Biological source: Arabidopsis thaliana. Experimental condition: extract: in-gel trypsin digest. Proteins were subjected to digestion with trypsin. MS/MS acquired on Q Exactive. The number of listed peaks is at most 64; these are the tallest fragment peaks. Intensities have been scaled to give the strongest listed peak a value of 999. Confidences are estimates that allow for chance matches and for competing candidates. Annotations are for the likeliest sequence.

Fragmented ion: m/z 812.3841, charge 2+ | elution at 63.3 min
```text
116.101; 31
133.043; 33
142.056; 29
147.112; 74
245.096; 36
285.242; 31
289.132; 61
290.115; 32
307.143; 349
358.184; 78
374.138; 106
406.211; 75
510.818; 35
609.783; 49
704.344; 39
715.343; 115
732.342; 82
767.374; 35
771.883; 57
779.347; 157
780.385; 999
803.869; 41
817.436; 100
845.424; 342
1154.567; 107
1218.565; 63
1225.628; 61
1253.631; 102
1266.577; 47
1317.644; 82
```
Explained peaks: 133.04 = imm(C(cam)) | 147.11 = y1 | 245.10 = int. PM[+15.9949] | 289.13 = y2-H2O | 290.12 = y2-NH3 | 307.14 = y2 | 358.18 = b3 | 374.14 = int. PM[+15.9949]E | 406.21 = y3 | 609.78 = b10++ | 704.34 = a6 | 715.34 = y6-CH4SO | 732.34 = b6 | 779.35 = y6 | 780.39 = prec-CH4SO++ | 803.87 = prec-NH3++ | 817.44 = a7 | 845.42 = b7 | 1218.57 = b10 | 1253.63 = b11-CH4SO | 1266.58 = y10
Candidate peptides:
#1 SNRPNYLPM[+15.9949]EVC[+57.0215]K: 0.80
#2 SNRPNYLP[+15.9949]MEVC[+57.0215]K: 0.20
Same sequence; the site is what is uncertain.
Measured neutral mass: 1622.754 Da